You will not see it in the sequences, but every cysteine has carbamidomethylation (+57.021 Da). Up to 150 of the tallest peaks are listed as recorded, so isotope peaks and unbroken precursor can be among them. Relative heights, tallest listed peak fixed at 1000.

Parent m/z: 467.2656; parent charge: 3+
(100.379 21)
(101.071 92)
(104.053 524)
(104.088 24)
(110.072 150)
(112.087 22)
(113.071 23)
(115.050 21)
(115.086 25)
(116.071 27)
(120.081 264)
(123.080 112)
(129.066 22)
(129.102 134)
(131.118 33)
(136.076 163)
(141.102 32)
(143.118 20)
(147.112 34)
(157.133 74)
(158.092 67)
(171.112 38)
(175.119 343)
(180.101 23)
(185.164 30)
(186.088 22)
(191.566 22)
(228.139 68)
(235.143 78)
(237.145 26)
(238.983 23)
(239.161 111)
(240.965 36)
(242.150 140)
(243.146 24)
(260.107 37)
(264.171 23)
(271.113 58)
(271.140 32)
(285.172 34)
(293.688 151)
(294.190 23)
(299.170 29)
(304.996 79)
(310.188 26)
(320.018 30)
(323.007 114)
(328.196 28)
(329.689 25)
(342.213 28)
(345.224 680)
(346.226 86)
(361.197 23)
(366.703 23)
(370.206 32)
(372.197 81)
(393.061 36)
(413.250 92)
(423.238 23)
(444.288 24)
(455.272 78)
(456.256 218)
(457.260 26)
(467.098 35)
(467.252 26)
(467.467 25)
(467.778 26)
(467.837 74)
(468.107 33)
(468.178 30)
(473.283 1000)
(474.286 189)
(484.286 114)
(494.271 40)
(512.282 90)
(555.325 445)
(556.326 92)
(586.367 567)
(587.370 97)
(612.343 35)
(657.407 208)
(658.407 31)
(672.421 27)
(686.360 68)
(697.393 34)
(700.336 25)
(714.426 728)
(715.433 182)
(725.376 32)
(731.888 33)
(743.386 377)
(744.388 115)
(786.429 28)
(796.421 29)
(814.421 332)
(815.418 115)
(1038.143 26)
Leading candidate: AK[GG]VAAMGALQGLR (prob. 98%)
Elemental formula: C59H106N20O17S
Calculated monoisotopic mass: 1398.7766 Da
Mass error: -1.1 ppm
Explained intensity: 75%
From protein: Unconventional myosin-Ig (Myo1g, Q5SUA5)
Organism: Mus musculus
Measured neutral mass: 1398.775 Da
Annotated peaks:
101.071 immonium Q
104.053 immonium M
112.087 immonium R-NH3
129.066 int(GA)
143.118 int(VA-CO)
158.092 y1-NH3
171.112 int(VA)
175.119 y1
186.088 int(QG)
237.145 y4++
242.150 int(LQ)
260.107 int(AMG)
285.172 y5-NH3++
293.688 y5++
294.190 y5++ isotope
299.170 int(LQG)
328.196 y3-NH3
342.213 int(K[GG]V)
345.224 y3
346.226 y3 isotope
370.206 int(GALQ)
372.197 b7++
413.250 b3
423.238 y8++
455.272 y4-H2O
456.256 y4-NH3
457.260 y4-NH3 isotope
473.283 y4
474.286 y4 isotope
484.286 b4
494.271 y10++
555.325 b5
556.326 b5 isotope
586.367 y5
587.370 y5 isotope
657.407 y6
658.407 y6 isotope
686.360 b6
697.393 y7-NH3
714.426 y7
715.433 y7 isotope
725.376 b7-H2O
743.386 b7
744.388 b7 isotope
786.429 a8
814.421 b8
815.418 b8 isotope

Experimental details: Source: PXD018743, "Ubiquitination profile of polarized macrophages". The biological material was derived from Mus musculus. Experimental condition: material: macrophages; treatment: vehicle (PBS); extract: K-ε-GG ubiquitin remnant peptide enrichment. Digestion protease: trypsin. Instrument = Q Exactive; fragmentation = HCD.